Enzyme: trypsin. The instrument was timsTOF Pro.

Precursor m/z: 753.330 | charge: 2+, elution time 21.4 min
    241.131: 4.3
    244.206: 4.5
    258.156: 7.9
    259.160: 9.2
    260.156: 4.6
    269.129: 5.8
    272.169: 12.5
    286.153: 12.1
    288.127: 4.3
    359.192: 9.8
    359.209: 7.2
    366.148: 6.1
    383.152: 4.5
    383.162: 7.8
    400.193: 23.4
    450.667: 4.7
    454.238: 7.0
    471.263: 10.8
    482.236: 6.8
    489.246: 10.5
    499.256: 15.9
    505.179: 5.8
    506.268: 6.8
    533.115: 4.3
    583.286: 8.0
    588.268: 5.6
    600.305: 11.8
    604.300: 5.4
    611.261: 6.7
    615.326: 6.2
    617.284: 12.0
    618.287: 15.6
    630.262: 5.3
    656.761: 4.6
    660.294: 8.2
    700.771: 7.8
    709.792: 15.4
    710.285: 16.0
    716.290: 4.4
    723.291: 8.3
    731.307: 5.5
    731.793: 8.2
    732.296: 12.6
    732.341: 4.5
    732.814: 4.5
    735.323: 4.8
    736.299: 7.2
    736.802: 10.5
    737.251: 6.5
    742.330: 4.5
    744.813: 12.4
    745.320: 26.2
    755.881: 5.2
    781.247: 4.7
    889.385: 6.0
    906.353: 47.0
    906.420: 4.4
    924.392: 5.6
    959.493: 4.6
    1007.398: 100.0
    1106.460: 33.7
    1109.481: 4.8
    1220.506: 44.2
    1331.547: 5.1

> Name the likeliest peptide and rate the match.
WVNVTC[Carbamidomethyl]EEESPR 99%

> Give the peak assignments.
a2 (258.156); y2 (272.169); b2 (286.153); b3-NH3 (383.162); b3 (400.193); b4-NH3 (482.236); b4 (499.256); b5-NH3 (583.286); b5 (600.305); y5 (617.284); y11++ (660.294); b6-H2O (742.330); parent-NH3++ (744.813); b7 (889.385); y7 (906.353); y8 (1007.398); y9 (1106.460); y10 (1220.506); b11 (1331.547)